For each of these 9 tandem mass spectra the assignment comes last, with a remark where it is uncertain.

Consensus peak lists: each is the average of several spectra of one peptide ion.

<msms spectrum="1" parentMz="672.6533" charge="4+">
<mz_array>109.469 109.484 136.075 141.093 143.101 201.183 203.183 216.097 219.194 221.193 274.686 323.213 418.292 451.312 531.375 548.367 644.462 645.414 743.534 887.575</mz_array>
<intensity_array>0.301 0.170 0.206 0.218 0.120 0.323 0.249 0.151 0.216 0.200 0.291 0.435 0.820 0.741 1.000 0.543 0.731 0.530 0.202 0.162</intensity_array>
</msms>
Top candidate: (itraq8)-LIIVGSITGNTNTLAGNVPPK(itraq8), probability 0.90
Intensity explained: 74%
Backbone bonds with an ion: 8 of 20
Residues the ladder does not order: G5-S6, I7-V18
Explained peaks: 216.097: int(NT) | 274.686: y2 2+ | 323.213: y3 2+ | 418.292: b1 | 451.312: y1 | 531.375: b2 | 548.367: y2 | 644.462: b3 | 645.414: y3 | 743.534: b4 | 887.575: b6

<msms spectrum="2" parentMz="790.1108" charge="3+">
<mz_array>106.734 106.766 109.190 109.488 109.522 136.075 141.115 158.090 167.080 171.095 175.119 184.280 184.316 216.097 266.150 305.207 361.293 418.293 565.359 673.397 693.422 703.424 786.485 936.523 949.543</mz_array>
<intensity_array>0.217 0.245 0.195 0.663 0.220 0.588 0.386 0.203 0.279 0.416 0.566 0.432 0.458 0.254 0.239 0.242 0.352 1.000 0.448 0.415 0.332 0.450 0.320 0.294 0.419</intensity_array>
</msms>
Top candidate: (itraq8)-LFQENTPSVVYITNLAVR, probability 0.90
Intensity explained: 53%
Backbone bonds with an ion: 8 of 17
Protein match: Protease Do-like 1, chloroplastic (DEGP1, O22609)
Residues the ladder does not order: E4-N5, T6-V10, T13-V17
Explained peaks: 136.075: immonium Y | 158.090: y1-NH3 | 175.119: y1 | 216.097: int(NT) | 305.207: whole tag | 418.293: b1 | 565.359: b2 | 673.397: y6 | 693.422: b3 | 786.485: y7 | 936.523: b5 | 949.543: y8

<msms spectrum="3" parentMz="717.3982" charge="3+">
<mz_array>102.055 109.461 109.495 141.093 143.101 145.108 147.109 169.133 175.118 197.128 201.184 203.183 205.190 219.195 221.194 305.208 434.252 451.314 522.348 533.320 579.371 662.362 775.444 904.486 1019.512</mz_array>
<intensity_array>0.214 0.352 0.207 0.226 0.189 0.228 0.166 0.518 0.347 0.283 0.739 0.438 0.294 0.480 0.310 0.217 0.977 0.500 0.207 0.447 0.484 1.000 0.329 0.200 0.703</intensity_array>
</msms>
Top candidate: (itraq8)-EVELEDPVENIGAK(itraq8), probability 0.99
Intensity explained: 60%
Backbone bonds with an ion: 9 of 13
Residues the ladder does not order: P7-I11
Explained peaks: 102.055: immonium E | 169.133: int(PV-CO) | 197.128: int(PV) | 305.208: whole tag | 434.252: b1 | 451.314: y1 | 522.348: y2 | 533.320: b2 | 579.371: y3 | 662.362: b3 | 775.444: b4 | 904.486: b5 | 1019.512: b6

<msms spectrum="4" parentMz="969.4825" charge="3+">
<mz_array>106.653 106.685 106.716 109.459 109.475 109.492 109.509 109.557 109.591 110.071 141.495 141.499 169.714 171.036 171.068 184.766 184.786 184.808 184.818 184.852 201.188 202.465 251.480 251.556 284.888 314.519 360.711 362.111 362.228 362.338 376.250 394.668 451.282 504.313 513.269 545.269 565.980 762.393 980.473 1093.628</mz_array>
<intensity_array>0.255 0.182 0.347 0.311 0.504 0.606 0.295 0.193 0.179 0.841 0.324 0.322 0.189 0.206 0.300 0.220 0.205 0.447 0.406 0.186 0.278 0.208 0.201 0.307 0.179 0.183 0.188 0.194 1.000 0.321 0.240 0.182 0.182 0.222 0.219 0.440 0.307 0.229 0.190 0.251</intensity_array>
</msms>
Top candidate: (itraq8)-AQEEM(ox)AHLLYGADPDVVQPM(ox)TVR, probability 0.60
Explained peaks: 110.071: immonium H | 376.250: b1 | 504.313: b2 | 762.393: b4 | 980.473: b6

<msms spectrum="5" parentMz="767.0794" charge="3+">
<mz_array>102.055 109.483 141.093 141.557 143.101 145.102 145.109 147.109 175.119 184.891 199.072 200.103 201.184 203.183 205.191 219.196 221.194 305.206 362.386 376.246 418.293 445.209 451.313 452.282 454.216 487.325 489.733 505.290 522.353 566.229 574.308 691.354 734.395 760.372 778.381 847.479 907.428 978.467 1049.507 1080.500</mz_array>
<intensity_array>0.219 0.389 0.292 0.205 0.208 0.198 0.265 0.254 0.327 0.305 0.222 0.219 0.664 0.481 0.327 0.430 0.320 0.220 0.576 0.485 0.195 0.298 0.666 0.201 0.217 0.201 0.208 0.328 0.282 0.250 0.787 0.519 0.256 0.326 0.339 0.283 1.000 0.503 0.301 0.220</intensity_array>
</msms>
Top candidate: (itraq8)-AEGESEAAQLISDATAK(itraq8), probability 0.99
Intensity explained: 37%
Backbone bonds with an ion: 9 of 16
Residues the ladder does not order: G3-E4, Q9-T15
Explained peaks: 102.055: immonium E | 305.206: whole tag | 376.246: b1 | 451.313: y1 | 505.290: b2 | 522.353: y2 | 691.354: b4 | 760.372: b5-H2O | 778.381: b5 | 907.428: b6 | 978.467: b7 | 1049.507: b8

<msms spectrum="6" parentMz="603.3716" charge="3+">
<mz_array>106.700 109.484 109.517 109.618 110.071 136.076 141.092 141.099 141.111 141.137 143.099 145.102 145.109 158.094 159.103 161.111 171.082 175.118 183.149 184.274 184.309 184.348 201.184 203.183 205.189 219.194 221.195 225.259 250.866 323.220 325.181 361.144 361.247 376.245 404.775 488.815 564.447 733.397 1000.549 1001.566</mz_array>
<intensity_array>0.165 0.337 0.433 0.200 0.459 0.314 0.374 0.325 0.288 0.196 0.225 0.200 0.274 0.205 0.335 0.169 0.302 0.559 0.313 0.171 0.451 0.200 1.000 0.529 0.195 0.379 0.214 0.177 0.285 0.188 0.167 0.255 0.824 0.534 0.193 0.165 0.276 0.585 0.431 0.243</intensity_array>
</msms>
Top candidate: (itraq8)-AK(itraq8)PAVPIGGAYR, probability 0.90
Intensity explained: 26%
Backbone bonds with an ion: 5 of 11
Protein match: Glucose-1-phosphate adenylyltransferase large subunit 1, chloroplastic (ADG2, P55229)
Residues the ladder does not order: P3-A4, P6-Y11
Explained peaks: 136.076: immonium Y | 158.094: y1-NH3 | 175.118: y1 | 325.181: int(PIGG) | 376.245: b1 | 404.775: b2 2+ | 488.815: b4 2+ | 733.397: y7 | 1000.549: y10 | 1001.566: y10 isotope

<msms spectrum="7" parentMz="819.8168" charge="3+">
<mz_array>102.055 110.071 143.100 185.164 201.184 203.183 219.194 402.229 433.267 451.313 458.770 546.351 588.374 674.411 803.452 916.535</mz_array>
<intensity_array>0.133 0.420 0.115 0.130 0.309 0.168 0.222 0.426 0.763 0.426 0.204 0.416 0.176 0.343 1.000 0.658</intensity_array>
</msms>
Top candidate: (itraq8)-QIQELVEAIVLPMTHK(itraq8), probability 0.90
Intensity explained: 73%
Backbone bonds with an ion: 7 of 15
Residues the ladder does not order: V6-T14
Explained peaks: 102.055: immonium E | 110.071: immonium H | 433.267: b1 | 451.313: y1 | 546.351: b2 | 588.374: y2 | 674.411: b3 | 803.452: b4 | 916.535: b5

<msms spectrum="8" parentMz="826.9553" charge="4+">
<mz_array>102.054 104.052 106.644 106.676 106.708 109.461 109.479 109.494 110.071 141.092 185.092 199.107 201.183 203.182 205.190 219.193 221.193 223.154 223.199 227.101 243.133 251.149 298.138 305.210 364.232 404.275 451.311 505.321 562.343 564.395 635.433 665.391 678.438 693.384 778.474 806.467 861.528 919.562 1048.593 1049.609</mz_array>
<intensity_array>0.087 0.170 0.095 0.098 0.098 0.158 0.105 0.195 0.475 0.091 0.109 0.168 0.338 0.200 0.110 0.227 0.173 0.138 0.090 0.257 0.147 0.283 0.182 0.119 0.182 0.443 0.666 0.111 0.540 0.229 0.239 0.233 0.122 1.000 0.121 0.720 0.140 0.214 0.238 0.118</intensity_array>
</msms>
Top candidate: (itraq8)-VTGMLLEMDQTEVLHLLESPEALK(itraq8), probability 0.85 or (itraq8)-VTGMLLEM(ox)DQAEILHLLESPEALK(itraq8), probability 0.05
More than one peptide fits the precursor and some of the fragments.
Intensity explained: 78%
Backbone bonds with an ion: 11 of 23
Residues the ladder does not order: M8-S19, P20-E21
Explained peaks (top candidate): 102.054: immonium E | 104.052: immonium M | 110.071: immonium H | 185.092: int(SP) | 199.107: int(PE-CO) | 223.154: int(LH-CO) | 227.101: int(PE) | 243.133: int(LE) | 251.149: int(LH) | 298.138: int(PEA) | 305.210: whole tag | 364.232: int(LHL) | 404.275: b1 | 451.311: y1 | 505.321: b2 | 562.343: b3 | 564.395: y2 | 635.433: y3 | 665.391: a4 | 693.384: b4 | 778.474: a5 | 806.467: b5 | 861.528: y5 | 919.562: b6 | 1048.593: b7 | 1049.609: b7 isotope

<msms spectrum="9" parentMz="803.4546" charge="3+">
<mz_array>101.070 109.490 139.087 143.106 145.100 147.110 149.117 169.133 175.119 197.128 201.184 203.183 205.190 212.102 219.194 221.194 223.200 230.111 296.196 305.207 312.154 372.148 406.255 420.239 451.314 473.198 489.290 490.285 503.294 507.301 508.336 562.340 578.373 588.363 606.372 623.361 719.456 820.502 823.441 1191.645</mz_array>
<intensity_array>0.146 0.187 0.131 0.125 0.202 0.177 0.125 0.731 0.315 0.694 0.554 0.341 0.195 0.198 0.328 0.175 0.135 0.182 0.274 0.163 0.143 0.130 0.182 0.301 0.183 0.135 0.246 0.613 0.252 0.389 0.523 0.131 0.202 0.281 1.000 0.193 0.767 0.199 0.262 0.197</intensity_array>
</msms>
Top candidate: (itraq8)-TTVITQGADPVVVAEDGK(itraq8), probability 0.99
Intensity explained: 47%
Backbone bonds with an ion: 10 of 17
Residues the ladder does not order: Q6-D9, P10-V13, A14-E15
Explained peaks: 101.070: immonium Q | 296.196: int(PVV) | 305.207: whole tag | 312.154: int(DPV) | 372.148: int(QGAD) | 406.255: b1 | 451.314: y1 | 489.290: b2-H2O | 507.301: b2 | 508.336: y2 | 578.373: a3 | 588.363: b3-H2O | 606.372: b3 | 623.361: y3 | 719.456: b4 | 820.502: b5 | 823.441: y5 | 1191.645: b9

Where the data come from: The sample was obtained from Arabidopsis thaliana. For these spectra the fragmentation method was HCD.